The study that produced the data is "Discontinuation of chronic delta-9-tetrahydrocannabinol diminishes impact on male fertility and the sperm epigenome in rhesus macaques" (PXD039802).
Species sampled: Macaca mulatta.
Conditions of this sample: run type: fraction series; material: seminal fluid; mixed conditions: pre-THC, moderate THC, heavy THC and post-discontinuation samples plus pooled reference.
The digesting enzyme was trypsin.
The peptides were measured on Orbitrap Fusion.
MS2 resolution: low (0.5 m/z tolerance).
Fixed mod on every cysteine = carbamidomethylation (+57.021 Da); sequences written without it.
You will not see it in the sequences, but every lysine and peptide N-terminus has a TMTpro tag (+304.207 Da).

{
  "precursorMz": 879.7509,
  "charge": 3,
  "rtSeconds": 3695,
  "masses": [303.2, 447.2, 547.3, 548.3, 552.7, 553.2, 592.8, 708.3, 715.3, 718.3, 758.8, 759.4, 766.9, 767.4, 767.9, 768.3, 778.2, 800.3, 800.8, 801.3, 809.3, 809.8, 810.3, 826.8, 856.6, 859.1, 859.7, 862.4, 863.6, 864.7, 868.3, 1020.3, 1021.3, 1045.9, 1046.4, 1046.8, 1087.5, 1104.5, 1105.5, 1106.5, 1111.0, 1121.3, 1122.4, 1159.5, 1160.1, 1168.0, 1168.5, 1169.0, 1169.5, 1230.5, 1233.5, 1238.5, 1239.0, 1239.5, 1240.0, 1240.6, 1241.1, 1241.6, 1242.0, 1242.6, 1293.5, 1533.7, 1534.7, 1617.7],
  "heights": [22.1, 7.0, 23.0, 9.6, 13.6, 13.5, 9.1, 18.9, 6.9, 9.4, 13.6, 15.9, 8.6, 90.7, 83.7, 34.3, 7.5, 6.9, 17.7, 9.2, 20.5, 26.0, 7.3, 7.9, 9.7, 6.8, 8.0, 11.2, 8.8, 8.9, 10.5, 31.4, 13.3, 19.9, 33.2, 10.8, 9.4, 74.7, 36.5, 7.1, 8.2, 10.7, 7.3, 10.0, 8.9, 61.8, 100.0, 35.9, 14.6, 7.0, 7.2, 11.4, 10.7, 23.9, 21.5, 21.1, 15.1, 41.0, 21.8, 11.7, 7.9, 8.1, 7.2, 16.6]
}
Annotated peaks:
303.2,y2 +QR
547.3,y4 +ED
809.3,y6 +FD
1020.3,y8 +PN
1121.3,y9 +T
1293.5,y11 +AT
592.8,b8^2+
708.3,b10^2+ +CA
758.8,b11^2+ +T
1617.7,b12 +T
809.8,b12^2+
1046.4,b16^2+
1111.0,b17^2+ +E
1168.5,b18^2+ +D
1104.5,y9-17
718.3,y12-18^2+
800.3,b12-18^2+
1159.5,b18-17^2+ or b18-18^2+
548.3,y4 isotope
1021.3,y8 isotope
1105.5,y9-17 isotope
1122.4,y9 isotope
Top hit: GRPGPQTWCATTPNFDEDQR
Chance of being right: 0.90
Monoisotopic mass: 2636.2362 Da | Share of listed intensity explained: 40% | Cleavages seen: 9 of 19